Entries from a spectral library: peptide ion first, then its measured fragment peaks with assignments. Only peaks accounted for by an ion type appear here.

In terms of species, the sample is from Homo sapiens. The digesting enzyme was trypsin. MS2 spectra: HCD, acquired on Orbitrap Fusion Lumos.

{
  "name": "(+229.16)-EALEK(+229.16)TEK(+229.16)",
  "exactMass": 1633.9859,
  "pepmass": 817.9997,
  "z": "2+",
  "mz": [230.17, 331.22, 359.21, 376.28, 402.26, 430.25, 482.31, 505.32, 515.34, 543.33, 606.37, 630.36, 638.90, 672.38, 808.99, 963.62, 1001.63, 1029.63, 1092.67, 1130.68, 1205.74, 1259.72, 1276.78],
  "relInt": [100, 14, 25, 39, 5, 17, 18, 11, 5, 16, 19, 9, 29, 18, 28, 16, 8, 16, 14, 8, 15, 13, 19],
  "assignment": ["whole tag", "a1", "b1", "y1", "a2", "b2", "y4++", "y2", "a3", "b3", "y3", "b7++", "y7++", "b4", "parent-H2O++", "y4", "a5", "b5", "y5", "b6", "y6", "b7", "y7"]
}
Conf.: very strong

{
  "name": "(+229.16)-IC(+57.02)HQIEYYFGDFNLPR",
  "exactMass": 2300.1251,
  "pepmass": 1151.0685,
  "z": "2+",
  "mz": [110.07, 136.07, 175.12, 230.17, 255.14, 272.17, 298.10, 315.26, 343.25, 368.23, 385.26, 426.15, 475.29, 482.28, 499.30, 503.28, 612.35, 640.34, 646.37, 668.83, 740.40, 768.40, 818.41, 828.39, 828.89, 853.49, 881.48, 965.48, 1010.53, 1128.55, 1142.56, 1173.59, 1291.61, 1292.61, 1336.65, 1402.64, 1420.66, 1421.65, 1483.71, 1484.71, 1533.74, 1644.78],
  "relInt": [5, 6, 12, 70, 29, 29, 19, 35, 49, 6, 9, 11, 10, 5, 5, 46, 23, 28, 100, 9, 16, 56, 15, 11, 14, 5, 23, 14, 33, 19, 10, 18, 26, 28, 12, 5, 17, 22, 5, 6, 12, 7],
  "assignment": ["Imm-H", "Imm-Y", "y1", "whole tag", "y2-NH3", "y2", "int(C(+57.02)H)", "a1", "b1", "y3-NH3", "y3", "int(C(+57.02)HQ)", "a2", "y4-NH3", "y4", "b2", "a3", "b3", "y5", "b8++", "a4", "b4", "y7", "b11++", "b11++ isotope", "a5", "b5", "y8", "b6", "y9", "parent-NH3++", "b7", "y10", "y10 isotope", "b8", "y11-H2O", "y11", "y11 isotope", "b9", "b9 isotope", "y12", "y13-NH3"]
}
Conf.: very strong

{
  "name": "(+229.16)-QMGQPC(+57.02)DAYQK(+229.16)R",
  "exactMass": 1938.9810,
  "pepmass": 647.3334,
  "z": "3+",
  "mz": [136.08, 175.12, 230.17, 317.13, 330.23, 358.23, 373.12, 444.15, 447.77, 461.27, 489.27, 505.28, 515.35, 546.29, 625.31, 633.83, 641.34, 641.66, 643.41, 674.35, 689.34, 726.36, 791.88, 806.46, 877.51, 883.43, 894.53, 992.52, 1009.55, 1046.45, 1117.48, 1249.61, 1266.63, 1280.56, 1451.70],
  "relInt": [12, 23, 51, 4, 16, 34, 20, 4, 100, 4, 19, 5, 9, 21, 6, 27, 4, 16, 13, 71, 4, 13, 26, 8, 5, 14, 15, 5, 6, 33, 8, 8, 26, 4, 5],
  "assignment": ["Imm-Y", "y1", "whole tag", "int(MGQ)", "a1", "b1", "int(PC(+57.02)D)", "int(PC(+57.02)DA)", "y5++", "a2", "b2", "y6++", "y2-NH3", "b3", "y8-NH3++", "y8++", "parent-H2O+++", "parent-NH3+++", "y3-NH3", "b4", "y9-NH3++", "y10++", "y11++", "y4-NH3", "y5-NH3", "b11++", "y5", "y6-NH3", "y6", "b7", "b8", "y8-NH3", "y8", "b9", "y10"]
}
Conf.: very strong

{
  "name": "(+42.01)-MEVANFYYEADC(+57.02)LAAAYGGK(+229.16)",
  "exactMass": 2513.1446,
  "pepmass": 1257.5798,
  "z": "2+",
  "mz": [120.08, 174.06, 230.17, 303.10, 376.28, 402.17, 433.30, 473.21, 490.32, 653.38, 724.42, 734.32, 795.46, 866.49, 1139.61],
  "relInt": [18, 37, 75, 78, 96, 88, 32, 81, 75, 69, 58, 100, 66, 36, 32],
  "assignment": ["Imm-F", "b1", "whole tag", "b2", "y1", "b3", "y2", "b4", "y3", "y4", "y5", "b6", "y6", "y7", "y9"]
}
Conf.: very strong

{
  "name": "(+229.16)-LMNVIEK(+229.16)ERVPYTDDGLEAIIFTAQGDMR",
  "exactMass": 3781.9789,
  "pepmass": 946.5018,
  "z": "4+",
  "mz": [120.08, 175.12, 230.17, 306.16, 478.21, 606.27, 677.30, 687.40, 716.40, 754.75, 755.08, 773.75, 774.09, 778.35, 811.44, 827.48, 854.46, 854.80, 878.14, 878.47, 915.83, 925.42, 1038.50, 1131.61, 1151.59, 1160.12, 1216.67, 1222.61, 1281.19, 1316.70, 1317.21, 1373.26],
  "relInt": [10, 8, 17, 39, 6, 7, 18, 5, 12, 17, 30, 13, 21, 33, 26, 5, 55, 100, 48, 87, 5, 59, 48, 10, 12, 11, 7, 9, 13, 17, 31, 6],
  "assignment": ["Imm-F", "y1", "whole tag", "y2", "y4", "y5", "y6", "b4", "b14+++", "b15+++", "b15+++ isotope", "b16+++", "b16+++ isotope", "y7", "b17+++", "b10-NH3++", "b18+++", "b18+++ isotope", "b19+++", "b19+++ isotope", "b20+++", "y8", "y9", "b15++", "y10", "b16++", "b17++", "y11", "b18++", "b19++", "b19++ isotope", "b20++"]
}
Conf.: very strong